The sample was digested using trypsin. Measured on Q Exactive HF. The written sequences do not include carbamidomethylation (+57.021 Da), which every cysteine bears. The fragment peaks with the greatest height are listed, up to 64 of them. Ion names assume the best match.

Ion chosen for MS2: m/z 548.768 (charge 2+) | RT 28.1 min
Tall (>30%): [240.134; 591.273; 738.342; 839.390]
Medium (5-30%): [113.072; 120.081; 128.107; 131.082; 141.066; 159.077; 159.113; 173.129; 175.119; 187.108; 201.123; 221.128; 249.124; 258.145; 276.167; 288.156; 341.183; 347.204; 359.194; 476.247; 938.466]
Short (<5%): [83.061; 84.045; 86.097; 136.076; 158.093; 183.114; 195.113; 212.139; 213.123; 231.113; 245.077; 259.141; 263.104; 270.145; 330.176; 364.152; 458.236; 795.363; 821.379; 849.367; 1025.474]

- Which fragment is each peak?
  y1 = 175.119 | y2 = 276.167 | y3 = 347.204 | y4 = 476.247 | y5 = 591.273 | y6 = 738.342 | y7 = 839.390 | y8 = 938.466 | b2 = 159.077 | b3 = 258.145 | b4 = 359.194 | y1-NH3 = 158.093 | y2-NH3 = 259.141 | y3-NH3 = 330.176 | y4-H2O = 458.236 | b2-H2O = 141.066 | b3-H2O = 240.134 | b4-H2O = 341.183 | a2 = 131.082 | SV-CO internal = 159.113 | VT-CO internal = 173.129 | VT-H2O internal = 183.114 | SV internal = 187.108 | VT internal = 201.123 | TF-CO internal = 221.128 | TF-H2O internal = 231.113 | DE internal = 245.077 | TF internal = 249.124 | FD internal = 263.104 | SVT-H2O internal = 270.145 | SVT internal = 288.156 | TFD internal = 364.152 | E-H2O immonium = 84.045 | F immonium = 120.081

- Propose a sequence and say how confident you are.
  ASVTFDEATR
Estimated probability: 99%

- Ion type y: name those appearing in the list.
  y1, y2, y3, y4, y5, y6, y7 and y8.

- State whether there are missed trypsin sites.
  No.

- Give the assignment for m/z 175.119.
  The annotation at m/z 175.119 is y1, which stands for the last residue (R), charge 1+.

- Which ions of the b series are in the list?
  b2, b3 and b4.